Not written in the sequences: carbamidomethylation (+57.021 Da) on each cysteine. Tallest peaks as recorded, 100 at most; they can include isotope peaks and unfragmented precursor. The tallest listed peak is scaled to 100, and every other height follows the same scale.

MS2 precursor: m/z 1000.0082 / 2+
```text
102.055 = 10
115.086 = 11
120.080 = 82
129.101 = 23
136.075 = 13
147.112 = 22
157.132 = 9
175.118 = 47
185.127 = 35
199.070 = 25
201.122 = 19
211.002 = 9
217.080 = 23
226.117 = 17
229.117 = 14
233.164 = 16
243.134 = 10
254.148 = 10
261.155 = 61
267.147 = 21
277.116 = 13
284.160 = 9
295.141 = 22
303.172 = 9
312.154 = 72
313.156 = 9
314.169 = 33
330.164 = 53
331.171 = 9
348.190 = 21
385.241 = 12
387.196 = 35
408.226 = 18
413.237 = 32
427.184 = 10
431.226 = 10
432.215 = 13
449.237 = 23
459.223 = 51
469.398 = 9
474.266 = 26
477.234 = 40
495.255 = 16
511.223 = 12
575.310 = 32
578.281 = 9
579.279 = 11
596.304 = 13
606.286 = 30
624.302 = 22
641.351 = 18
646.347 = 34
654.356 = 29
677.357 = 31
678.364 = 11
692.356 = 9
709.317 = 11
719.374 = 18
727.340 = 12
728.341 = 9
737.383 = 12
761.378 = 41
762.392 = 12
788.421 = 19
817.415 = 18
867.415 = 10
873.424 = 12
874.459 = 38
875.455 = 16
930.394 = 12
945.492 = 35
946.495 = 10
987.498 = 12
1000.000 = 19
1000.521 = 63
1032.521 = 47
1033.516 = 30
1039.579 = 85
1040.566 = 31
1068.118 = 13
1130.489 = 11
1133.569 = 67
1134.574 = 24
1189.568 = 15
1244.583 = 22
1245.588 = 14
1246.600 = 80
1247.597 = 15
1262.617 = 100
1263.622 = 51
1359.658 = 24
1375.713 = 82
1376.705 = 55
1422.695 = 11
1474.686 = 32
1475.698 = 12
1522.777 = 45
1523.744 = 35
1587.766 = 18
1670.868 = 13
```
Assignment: ESLFFIETSALDATNVNK
Estimated confidence: 0.99
Mods: none | Elemental formula: C89H139N21O31 | Theoretical neutral mass: 1997.9946 Da | Error: +3.6 ppm | Matched intensity: 58% | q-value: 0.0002 | From protein: Uncharacterized protein (AXG93_1154s1320, A0A176WRB7) | Residues: 148-165 | Organism: Marchantia polymorpha
Explained peaks: a1 (102.055); imm. F (120.080); y1-18 (129.101); y1 (147.112); internal-AL-28 (157.132); internal-AL (185.127); b2-18 (199.070); internal-SL (201.122); b2 (217.080); internal-LD (229.117); internal-IE (243.134); y2 (261.155); internal-FF-28 (267.147); internal-FF (295.141); b3-18 (312.154); b3-18 isotope (313.156); b3 (330.164); internal-SLF (348.190); internal-LFF (408.226); a4 (449.237); b4-18 (459.223); y4 (474.266); b4 (477.234); internal-SLFF (495.255); y5 (575.310); a5 (596.304); b5-18 (606.286); b5 (624.302); y6 (646.347); b6-18 (719.374); b6 (737.383); y7 (761.378); y8 (874.459); y8 isotope (875.455); y9 (945.492); y9 isotope (946.495); precursor^2+ (1000.000); y10 (1032.521); y10 isotope (1033.516); y11 (1133.569); y11 isotope (1134.574); y12-18 (1244.583); y12-18 isotope (1245.588); y12 (1262.617); y12 isotope (1263.622); y13 (1375.713); y14 (1522.777)

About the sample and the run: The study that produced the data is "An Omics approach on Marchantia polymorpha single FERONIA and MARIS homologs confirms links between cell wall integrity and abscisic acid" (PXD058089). organism=Marchantia polymorpha. Sample details: run type: fraction series; material: thallus with rhizoids; pooled conditions: Tak-1, Tak-2, Mpfer-1, Mpmri-1; extract: strong cation exchange fractionation; fraction: SCX fraction 6. Proteins were cut into peptides with trypsin. Run on Q Exactive Plus, fragmented with HCD.